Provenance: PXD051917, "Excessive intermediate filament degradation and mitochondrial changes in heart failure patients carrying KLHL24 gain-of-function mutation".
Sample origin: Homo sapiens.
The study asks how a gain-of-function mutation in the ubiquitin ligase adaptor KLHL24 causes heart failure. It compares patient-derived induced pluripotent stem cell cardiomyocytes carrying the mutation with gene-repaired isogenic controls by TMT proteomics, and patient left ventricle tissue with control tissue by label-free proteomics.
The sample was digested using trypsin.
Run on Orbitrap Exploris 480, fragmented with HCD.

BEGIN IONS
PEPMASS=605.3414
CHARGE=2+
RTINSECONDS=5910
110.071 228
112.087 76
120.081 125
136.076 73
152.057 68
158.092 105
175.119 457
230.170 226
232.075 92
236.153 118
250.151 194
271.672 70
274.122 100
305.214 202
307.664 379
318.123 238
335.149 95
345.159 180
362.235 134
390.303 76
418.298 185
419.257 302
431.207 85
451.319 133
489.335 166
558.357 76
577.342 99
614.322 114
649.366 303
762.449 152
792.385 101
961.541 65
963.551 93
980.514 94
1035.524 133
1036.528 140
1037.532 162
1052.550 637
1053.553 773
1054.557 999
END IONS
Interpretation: [+304.2071]-LAC[+57.0215]LLC[+57.0215]R
Confidence: 0.99
Modifications: a TMTpro tag on the N-terminus, carbamidomethylation on C3 and carbamidomethylation on C6 | Molecular formula: C45[13C]7H93N13[15N]2O13S2 | Calculated mass: 1208.6694 Da | Backbone bonds with an ion: 6 of 6 | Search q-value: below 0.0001 | Order not shown by the fragments: none
Ion assignments: imm. R-NH3 (112.087), y1-NH3 (158.092), y1 (175.119), whole tag (305.214), y2-NH3 (318.123), y2 (335.149), internal AC[+57.0215]L (345.159), a1 (390.303), b1 (418.298), y3-NH3 (431.207), b2 (489.335), b3 (649.366), b4 (762.449), y6 (792.385)